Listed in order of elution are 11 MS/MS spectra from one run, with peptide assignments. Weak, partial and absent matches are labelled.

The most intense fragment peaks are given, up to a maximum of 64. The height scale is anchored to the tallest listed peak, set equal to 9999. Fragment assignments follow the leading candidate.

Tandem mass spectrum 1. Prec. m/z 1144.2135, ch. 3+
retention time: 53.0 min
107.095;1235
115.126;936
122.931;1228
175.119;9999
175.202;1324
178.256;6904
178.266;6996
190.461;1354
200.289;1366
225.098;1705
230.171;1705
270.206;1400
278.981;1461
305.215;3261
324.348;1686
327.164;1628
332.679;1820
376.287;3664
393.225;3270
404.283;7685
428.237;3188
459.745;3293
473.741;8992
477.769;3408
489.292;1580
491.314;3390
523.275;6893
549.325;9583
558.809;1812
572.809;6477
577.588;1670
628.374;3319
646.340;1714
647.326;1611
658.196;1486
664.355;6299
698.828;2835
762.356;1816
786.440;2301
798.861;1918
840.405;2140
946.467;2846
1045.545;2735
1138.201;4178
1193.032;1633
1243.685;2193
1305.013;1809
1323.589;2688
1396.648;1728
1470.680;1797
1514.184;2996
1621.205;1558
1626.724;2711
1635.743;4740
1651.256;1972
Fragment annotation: 175.119 y1, 549.325 y4, 664.355 y5, 332.679 y5^2, 1396.648 y13, 698.828 y13^2, 798.861 y15^2, 1193.032 y23^2, 404.283 b1, 491.314 b2, 628.374 b3, 786.440 b5, 946.467 b6, 473.741 b6^2, 1045.545 b7, 523.275 b7^2, 572.809 b8^2, 1243.685 b9, 646.340 y5-H2O, 647.326 y5-NH3, 762.356 y6-NH3, 376.287 a1, 1138.201 prec-NH3^3, 225.098 internal-SH, 305.215 whole tag
Call: (+304.21)-VSHSAC(+57.02)VVVSGTESEAESSSGGELDDAFRR isolated at M+1
ID confidence: fairly high
Chemical formula: C134[13C]7H226N40[15N]2O55S | Monoisotopic mass: 3428.6075 Da | Source protein: Obscurin (Obscn, A2AAJ9) | Position in protein: 5929-5958

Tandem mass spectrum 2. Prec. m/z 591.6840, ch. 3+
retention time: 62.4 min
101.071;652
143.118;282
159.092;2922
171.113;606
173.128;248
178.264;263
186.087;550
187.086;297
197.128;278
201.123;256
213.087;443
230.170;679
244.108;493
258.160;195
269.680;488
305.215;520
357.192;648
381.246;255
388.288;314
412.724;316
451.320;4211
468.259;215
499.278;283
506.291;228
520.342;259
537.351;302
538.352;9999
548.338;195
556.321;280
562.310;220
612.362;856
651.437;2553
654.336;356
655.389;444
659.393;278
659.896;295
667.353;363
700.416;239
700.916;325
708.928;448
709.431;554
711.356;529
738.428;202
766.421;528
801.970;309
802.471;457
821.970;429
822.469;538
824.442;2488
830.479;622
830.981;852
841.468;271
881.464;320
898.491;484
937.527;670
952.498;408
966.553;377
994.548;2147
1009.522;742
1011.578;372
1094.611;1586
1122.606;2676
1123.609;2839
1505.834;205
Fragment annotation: 451.320 y1, 538.352 y2, 269.680 y2^2, 651.437 y3, 659.393 y9^2, 708.928 y10^2, 801.970 y11^2, 830.479 y12^2, 171.113 b2, 357.192 b3, 612.362 b5, 824.442 b7, 412.724 b7^2, 937.527 b8, 994.548 b9, 1122.606 b10, 520.342 y2-H2O, 381.246 y4-H2O^2, 700.416 y10-NH3^2, 821.970 y12-NH3^2, 143.118 a2, 966.553 a9, 1094.611 a10, 173.128 internal-LS-CO, 186.087 internal-GQ, 201.123 internal-LS, 213.087 internal-PD, 244.108 internal-GW, 468.259 internal-VRPD, 499.278 internal-GWVR, 101.071 imm. Q, 159.092 imm. W, 305.215 whole tag, 659.896 y9^2 iso1, 700.916 y10-NH3^2 iso1, 709.431 y10^2 iso1, 802.471 y11^2 iso1, 822.469 y12-NH3^2 iso1, 830.981 y12^2 iso1, 1123.609 b10 iso1
Call: LGWVRPDLGQLSK(+304.21)
ID confidence: high
Chemical formula: C75[13C]7H134N20[15N]2O21 | Monoisotopic mass: 1772.0269 Da | Source protein: NADH dehydrogenase [ubiquinone] 1 alpha subcomplex subunit 8 (Ndufa8, Q9DCJ5) | Position in protein: 115-127

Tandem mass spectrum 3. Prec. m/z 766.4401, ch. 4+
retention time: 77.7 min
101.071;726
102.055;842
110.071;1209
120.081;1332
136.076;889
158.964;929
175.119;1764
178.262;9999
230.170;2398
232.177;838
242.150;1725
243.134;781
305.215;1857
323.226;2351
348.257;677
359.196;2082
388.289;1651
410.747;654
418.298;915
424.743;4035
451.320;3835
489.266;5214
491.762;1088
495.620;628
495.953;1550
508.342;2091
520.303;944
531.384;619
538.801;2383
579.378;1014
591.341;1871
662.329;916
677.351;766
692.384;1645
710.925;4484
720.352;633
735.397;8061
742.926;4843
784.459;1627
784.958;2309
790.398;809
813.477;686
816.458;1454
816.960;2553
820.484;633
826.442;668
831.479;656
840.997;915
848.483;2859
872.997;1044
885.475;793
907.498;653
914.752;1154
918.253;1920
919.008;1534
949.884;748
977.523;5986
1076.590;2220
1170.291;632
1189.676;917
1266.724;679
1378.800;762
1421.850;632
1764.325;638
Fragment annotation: 451.320 y1, 508.342 y2, 826.442 y5, 742.926 y8^2, 495.620 y8^3, 816.458 y9^2, 872.997 y10^2, 520.303 b2, 591.341 b3, 735.397 b5, 848.483 b6, 977.523 b7, 1076.590 b8, 1189.676 b9, 710.925 y8-CH4SO^2, 784.459 y9-CH4SO^2, 840.997 y10-CH4SO^2, 820.484 a6, 101.071 imm. Q, 102.055 imm. E, 120.081 imm. F, 305.215 whole tag, 495.953 y8^3 iso1, 784.958 y9-CH4SO^2 iso1, 816.960 y9^2 iso1
Call: (+304.21)-SQASGIEVIQLFPEK(+304.21)GNM(+15.99)GK(+304.21) isolated at M+1
ID confidence: high
Chemical formula: C117[13C]21H228N28[15N]6O40S | Monoisotopic mass: 3060.7099 Da | Source protein: Apoptosis-inducing factor 1, mitochondrial (Aifm1, Q9Z0X1) | Position in protein: 322-341

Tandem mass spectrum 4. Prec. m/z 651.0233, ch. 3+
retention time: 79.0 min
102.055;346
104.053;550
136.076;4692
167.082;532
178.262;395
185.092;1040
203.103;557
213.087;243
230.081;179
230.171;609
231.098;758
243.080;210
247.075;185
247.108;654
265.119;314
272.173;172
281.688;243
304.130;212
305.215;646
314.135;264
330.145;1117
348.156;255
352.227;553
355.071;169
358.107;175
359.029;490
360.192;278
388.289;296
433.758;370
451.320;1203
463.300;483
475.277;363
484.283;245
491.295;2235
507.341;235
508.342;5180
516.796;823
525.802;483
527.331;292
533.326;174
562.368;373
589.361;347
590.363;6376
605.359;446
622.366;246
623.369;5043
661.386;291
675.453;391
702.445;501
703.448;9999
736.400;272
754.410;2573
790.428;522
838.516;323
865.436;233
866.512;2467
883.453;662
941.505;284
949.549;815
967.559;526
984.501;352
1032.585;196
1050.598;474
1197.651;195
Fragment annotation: 451.320 y1, 508.342 y2, 623.369 y3, 754.410 y4, 883.453 y5, 984.501 y6, 491.295 b1, 590.363 b2, 703.448 b3, 866.512 b4, 967.559 b5, 1197.651 b7, 605.359 y3-H2O, 736.400 y4-H2O, 865.436 y5-H2O, 949.549 b5-H2O, 1050.598 b6-H2O, 463.300 a1, 562.368 a2, 675.453 a3, 838.516 a4, 185.092 internal-TT-H2O, 203.103 internal-TT, 213.087 internal-TE-H2O, 231.098 internal-TE, 247.075 internal-MN(+0.98), 247.108 internal-YT-H2O, 265.119 internal-YT, 102.055 imm. E, 104.053 imm. M, 136.076 imm. Y, 305.215 whole tag
Call: (+304.21)-WVIYTTEMN(+0.98)GK(+304.21)
ID confidence: high
Chemical formula: C77[13C]14H141N15[15N]4O25S | Monoisotopic mass: 1950.0418 Da | Source protein: NADH dehydrogenase [ubiquinone] 1 alpha subcomplex subunit 12 (Ndufa12, Q7TMF3) | Position in protein: 61-71

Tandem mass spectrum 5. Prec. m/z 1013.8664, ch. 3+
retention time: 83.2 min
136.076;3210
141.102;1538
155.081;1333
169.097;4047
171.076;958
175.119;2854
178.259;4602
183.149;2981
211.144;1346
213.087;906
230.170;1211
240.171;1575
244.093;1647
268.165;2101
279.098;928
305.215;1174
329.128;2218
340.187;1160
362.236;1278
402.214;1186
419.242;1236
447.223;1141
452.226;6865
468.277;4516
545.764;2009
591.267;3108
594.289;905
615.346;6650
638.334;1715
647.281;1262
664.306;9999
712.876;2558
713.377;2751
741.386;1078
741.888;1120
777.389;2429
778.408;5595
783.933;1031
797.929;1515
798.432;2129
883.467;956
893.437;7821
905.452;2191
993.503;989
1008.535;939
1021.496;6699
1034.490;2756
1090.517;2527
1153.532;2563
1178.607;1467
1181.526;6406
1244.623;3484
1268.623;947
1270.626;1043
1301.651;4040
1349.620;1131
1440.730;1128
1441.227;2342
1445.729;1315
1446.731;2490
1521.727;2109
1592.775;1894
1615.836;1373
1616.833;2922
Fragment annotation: 175.119 y1, 419.242 y3, 1008.535 y8, 1178.607 y10, 638.334 y11^2, 1445.729 y13, 1615.836 y15, 362.236 b1, 712.876 b12^2, 741.386 b13^2, 797.929 b14^2, 402.214 y3-NH3, 305.215 whole tag, 713.377 b12^2 iso1, 741.888 b13^2 iso1, 798.432 b14^2 iso1
Call: (+304.21)-GPP(+15.99)GRP(+15.99)GLP(+15.99)GADGLP(+15.99)GPP(+15.99)GTMLMLPFR
ID confidence: very low

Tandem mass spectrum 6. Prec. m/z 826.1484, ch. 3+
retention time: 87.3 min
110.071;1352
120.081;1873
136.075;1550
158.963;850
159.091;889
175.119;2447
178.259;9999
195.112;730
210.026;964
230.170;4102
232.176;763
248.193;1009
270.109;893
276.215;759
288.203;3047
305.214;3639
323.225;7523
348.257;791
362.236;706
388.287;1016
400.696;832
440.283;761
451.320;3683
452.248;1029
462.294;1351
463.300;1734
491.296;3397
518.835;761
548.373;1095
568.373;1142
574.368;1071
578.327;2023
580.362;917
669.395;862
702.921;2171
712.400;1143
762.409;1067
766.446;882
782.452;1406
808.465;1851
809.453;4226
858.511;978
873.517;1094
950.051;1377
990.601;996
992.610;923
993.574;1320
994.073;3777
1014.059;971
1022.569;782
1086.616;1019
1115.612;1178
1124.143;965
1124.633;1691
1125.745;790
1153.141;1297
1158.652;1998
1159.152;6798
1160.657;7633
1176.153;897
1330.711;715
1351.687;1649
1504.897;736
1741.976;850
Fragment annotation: 451.320 y1, 580.362 y2, 1125.745 y4, 1504.897 y7, 950.051 y11^2, 993.574 y12^2, 491.296 b1, 578.327 b2, 762.409 b4, 1351.687 b9, 463.300 a1, 159.091 imm. W, 305.214 whole tag
Call: (+304.21)-WSPSPLIEDLK(+304.21)EK(+304.21) with a sodium ion in place of a proton (+21.982 Da); the site is not settled
ID confidence: fairly high

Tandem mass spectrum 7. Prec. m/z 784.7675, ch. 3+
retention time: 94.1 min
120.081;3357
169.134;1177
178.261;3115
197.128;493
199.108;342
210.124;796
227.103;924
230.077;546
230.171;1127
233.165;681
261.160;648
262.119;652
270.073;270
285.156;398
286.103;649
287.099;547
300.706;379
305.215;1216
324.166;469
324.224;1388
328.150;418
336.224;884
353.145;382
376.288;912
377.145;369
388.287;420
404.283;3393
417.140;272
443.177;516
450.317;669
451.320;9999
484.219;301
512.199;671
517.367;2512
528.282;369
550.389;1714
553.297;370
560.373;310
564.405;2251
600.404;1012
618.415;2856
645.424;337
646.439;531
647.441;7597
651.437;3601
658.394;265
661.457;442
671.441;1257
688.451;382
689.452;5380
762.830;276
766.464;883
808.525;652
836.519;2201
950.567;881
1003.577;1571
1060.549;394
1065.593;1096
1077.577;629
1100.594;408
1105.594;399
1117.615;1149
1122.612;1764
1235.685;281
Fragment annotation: 451.320 y1, 550.389 y2, 647.441 y3, 324.224 y3^2, 261.160 b2, 658.394 b6, 1077.577 b10, 528.282 b5-NH3, 1060.549 b10-NH3, 233.165 a2, 285.156 internal-LGN, 328.150 internal-PET, 443.177 internal-PETD, 120.081 imm. F, 305.215 whole tag
Call: FLLGNLTGFNPETDSVPVK(+304.21)
ID confidence: fairly high
Chemical formula: C102[13C]7H171N23[15N]2O32 | Monoisotopic mass: 2351.2698 Da | Source protein: Isoleucine--tRNA ligase, mitochondrial (Iars2, Q8BIJ6) | Position in protein: 732-750

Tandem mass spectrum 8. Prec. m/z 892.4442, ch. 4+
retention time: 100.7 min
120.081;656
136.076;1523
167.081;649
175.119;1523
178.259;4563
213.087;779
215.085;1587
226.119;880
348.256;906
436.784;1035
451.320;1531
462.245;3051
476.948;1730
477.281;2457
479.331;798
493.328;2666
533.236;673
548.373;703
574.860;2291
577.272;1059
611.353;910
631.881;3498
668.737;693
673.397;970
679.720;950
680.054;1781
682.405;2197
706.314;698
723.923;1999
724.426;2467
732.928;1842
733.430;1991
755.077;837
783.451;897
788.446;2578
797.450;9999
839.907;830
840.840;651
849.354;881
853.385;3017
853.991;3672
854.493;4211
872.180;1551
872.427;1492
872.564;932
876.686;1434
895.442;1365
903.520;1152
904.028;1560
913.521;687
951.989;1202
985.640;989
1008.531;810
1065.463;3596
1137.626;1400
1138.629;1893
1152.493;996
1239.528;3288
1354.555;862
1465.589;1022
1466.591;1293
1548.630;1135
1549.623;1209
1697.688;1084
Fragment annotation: 175.119 y1, 462.245 y3, 577.272 y4, 706.314 y5, 853.385 y6, 1065.463 y8, 533.236 y8^2, 1152.493 y9, 1239.528 y10, 1354.555 y11, 872.564 b6, 436.784 b6^2, 985.640 b7, 493.328 b7^2, 574.860 b8^2, 631.881 b9^2, 682.405 b10^2, 732.928 b11^2, 797.450 b12^2, 853.991 b13^2, 903.520 b14^2, 1465.589 y12-NH3, 673.397 b10-H2O^2, 723.923 b11-H2O^2, 788.446 b12-H2O^2, 213.087 internal-PD, 120.081 imm. F, 136.076 imm. Y, 724.426 b11-H2O^2 iso1, 733.430 b11^2 iso1, 854.493 b13^2 iso1, 904.028 b14^2 iso1, 1466.591 y12-NH3 iso1
Call: (+304.21)-RAVLAGIYNTTELVMM(+15.99)QDSSPDFEDTWR isolated at M+1
ID confidence: low
Runners-up: (+304.21)-RAVLAGIYNTTELVM(+15.99)MQDSSPDFEDTWR isolated at M+1, low
The site of the modification is ambiguous.
Source protein: Ubiquinone biosynthesis protein COQ9, mitochondrial (Coq9, Q8K1Z0) | Position in protein: 239-266

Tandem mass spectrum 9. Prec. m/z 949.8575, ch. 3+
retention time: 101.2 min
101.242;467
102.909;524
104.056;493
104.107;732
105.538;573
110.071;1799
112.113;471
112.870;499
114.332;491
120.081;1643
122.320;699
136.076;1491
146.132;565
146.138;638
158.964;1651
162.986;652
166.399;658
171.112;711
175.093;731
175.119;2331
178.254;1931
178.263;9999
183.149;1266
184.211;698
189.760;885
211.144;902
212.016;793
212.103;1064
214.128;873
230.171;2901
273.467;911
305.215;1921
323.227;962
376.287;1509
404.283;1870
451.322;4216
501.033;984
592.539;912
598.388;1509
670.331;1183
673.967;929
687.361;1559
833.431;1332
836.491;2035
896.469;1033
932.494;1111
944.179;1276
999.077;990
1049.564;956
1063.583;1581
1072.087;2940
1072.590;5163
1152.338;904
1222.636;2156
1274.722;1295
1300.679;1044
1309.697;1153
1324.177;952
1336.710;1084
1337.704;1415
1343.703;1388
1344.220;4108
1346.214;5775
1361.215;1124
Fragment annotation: 175.119 y1, 687.361 y5, 1274.722 y10, 836.491 y14^2, 1072.087 y19^2, 404.283 b1, 833.431 b5, 932.494 b6, 999.077 b17^2, 1336.710 b22^2, 670.331 y5-NH3, 1063.583 y19-NH3^2, 376.287 a1, 136.076 imm. Y, 305.215 whole tag, 1072.590 y19^2 iso1
Call: (+304.21)-VNADEVGGEALGRLLVVYPWTQR isolated at M+1
ID confidence: fairly high
Chemical formula: C122[13C]7H205N33[15N]2O37 | Monoisotopic mass: 2845.5411 Da

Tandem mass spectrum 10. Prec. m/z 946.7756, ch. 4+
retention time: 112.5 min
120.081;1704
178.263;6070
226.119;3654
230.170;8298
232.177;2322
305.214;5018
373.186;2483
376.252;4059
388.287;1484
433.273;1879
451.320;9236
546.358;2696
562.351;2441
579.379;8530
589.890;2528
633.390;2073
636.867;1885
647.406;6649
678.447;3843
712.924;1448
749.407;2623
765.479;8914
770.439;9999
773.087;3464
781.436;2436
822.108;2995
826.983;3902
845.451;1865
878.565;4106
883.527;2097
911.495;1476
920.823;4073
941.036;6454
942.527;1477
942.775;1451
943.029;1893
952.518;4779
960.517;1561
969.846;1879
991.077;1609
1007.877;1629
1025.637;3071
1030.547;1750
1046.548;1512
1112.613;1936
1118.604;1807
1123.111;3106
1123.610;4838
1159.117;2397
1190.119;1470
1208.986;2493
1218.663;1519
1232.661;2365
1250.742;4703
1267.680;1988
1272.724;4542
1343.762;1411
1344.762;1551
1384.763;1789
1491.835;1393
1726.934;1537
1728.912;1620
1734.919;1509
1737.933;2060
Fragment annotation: no assignments
Call: no reliable match

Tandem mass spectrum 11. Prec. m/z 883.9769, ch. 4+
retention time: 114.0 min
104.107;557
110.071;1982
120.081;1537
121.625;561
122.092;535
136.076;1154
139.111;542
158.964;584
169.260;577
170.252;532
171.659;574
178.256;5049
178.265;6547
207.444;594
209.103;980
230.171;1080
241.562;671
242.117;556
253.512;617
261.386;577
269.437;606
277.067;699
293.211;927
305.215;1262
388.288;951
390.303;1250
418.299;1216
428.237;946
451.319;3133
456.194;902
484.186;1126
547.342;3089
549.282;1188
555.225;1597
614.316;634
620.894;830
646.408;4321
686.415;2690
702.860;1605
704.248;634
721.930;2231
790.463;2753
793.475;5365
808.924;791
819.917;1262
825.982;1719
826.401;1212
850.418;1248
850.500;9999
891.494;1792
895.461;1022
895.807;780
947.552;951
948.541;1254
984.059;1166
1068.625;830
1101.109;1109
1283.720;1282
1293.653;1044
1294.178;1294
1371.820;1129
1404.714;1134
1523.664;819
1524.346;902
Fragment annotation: 451.319 y1, 620.894 y5^2, 1371.820 y6, 686.415 y6^2, 721.930 y7^2, 790.463 y8^2, 825.982 y9^2, 891.494 y10^2, 418.299 b1, 547.342 b2, 646.408 b3, 793.475 b4, 850.500 b5, 947.552 b6, 1404.714 b10, 390.303 a1, 209.103 internal-AH, 484.186 internal-PPC(+57.02)E, 555.225 internal-PPC(+57.02)EA, 110.071 imm. H, 120.081 imm. F, 136.076 imm. Y, 305.215 whole tag
Call: (+304.21)-IEVFGPPC(+57.02)EAYALMAHAMEEVK(+304.21)K(+304.21)
ID confidence: high
Chemical formula: C141[13C]21H257N31[15N]6O43S3 | Monoisotopic mass: 3531.8750 Da | Source protein: KH domain-containing, RNA-binding, signal transduction-associated protein 1 (Khdrbs1, Q60749) | Position in protein: 231-253

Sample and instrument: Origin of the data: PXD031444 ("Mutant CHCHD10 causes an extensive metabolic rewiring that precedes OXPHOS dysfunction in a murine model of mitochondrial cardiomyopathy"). The sample was taken from Mus musculus. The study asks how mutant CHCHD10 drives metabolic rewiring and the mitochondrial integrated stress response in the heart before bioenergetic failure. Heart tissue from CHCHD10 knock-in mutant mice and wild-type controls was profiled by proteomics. Proteolysis: trypsin. Fragmentation was carried out by HCD, with Orbitrap Fusion Lumos as the instrument.